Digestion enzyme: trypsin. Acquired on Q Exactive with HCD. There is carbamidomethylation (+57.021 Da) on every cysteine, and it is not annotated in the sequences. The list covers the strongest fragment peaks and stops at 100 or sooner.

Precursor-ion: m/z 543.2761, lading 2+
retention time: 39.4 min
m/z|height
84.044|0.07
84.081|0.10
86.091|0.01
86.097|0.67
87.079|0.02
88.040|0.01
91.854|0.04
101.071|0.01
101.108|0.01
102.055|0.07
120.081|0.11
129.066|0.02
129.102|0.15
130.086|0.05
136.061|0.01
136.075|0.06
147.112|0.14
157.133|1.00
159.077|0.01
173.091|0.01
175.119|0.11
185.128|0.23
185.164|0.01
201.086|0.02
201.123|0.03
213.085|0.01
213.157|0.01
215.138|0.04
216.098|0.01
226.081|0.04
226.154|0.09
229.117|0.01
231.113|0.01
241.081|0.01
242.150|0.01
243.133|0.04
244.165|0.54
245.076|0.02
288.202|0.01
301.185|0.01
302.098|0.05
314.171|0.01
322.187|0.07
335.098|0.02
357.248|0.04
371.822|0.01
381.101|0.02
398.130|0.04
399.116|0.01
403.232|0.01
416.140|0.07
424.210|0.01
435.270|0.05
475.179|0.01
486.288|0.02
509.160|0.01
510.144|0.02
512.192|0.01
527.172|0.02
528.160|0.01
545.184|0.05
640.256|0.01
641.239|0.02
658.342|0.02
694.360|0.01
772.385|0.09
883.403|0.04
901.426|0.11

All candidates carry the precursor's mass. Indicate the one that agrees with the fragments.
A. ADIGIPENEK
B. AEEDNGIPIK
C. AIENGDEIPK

C
Tally of matched b and y ions: 1 for A, 3 for B and 9 for C.

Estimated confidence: very high
Marked peaks: imm E-H2O at 84.04, imm K-NH3 at 84.08, imm L/I at 86.10, imm D at 88.04, imm K at 101.11, imm E at 102.06, y1-H2O at 129.10, y1-NH3 at 130.09, y1 at 147.11, a2 at 157.13, b2 at 185.13, int(IE-CO) at 215.14, y2-H2O at 226.15, int(IE) at 243.13, y2 at 244.17, int(DE) at 245.08, int(GDE) at 302.10, b3 at 314.17, y3 at 357.25, int(ENGD) at 416.14, y4 at 486.29, y6 at 658.34, y7 at 772.39, y8-H2O at 883.40, y8 at 901.43